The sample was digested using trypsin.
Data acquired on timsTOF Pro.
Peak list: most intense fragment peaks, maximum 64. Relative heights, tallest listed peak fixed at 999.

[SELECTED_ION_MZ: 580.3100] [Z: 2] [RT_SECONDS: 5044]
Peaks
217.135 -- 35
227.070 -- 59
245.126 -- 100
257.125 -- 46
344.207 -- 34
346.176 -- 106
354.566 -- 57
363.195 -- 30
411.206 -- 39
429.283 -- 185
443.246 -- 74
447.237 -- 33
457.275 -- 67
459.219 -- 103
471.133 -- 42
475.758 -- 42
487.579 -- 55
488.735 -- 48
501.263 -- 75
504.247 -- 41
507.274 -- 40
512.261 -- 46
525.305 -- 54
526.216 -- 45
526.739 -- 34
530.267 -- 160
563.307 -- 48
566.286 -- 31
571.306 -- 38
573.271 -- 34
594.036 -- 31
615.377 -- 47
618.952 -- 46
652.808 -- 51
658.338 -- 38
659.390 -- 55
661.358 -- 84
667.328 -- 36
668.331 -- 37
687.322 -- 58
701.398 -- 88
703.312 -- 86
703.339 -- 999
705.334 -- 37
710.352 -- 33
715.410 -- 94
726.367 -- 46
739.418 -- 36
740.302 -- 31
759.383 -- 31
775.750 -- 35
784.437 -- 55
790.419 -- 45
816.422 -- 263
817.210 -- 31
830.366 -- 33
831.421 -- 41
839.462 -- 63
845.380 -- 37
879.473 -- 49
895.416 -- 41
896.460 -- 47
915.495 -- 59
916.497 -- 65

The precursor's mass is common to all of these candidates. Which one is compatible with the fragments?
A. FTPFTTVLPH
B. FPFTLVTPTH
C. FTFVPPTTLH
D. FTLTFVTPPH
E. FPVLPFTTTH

Choice E (FPVLPFTTTH). Series b and y, matched ions: 1 for A, 3 for B, 1 for C, 0 for D and 8 for E.

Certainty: 99%
Labelled peaks:
217.135,a2
245.126,b2
257.125,y2
346.176,internal-PFT
429.283,a4
457.275,b4
459.219,y4
571.306,p-18(2+)
701.398,b6
703.339,y6
784.437,b7-18
816.422,y7
915.495,y8
916.497,y8 M+1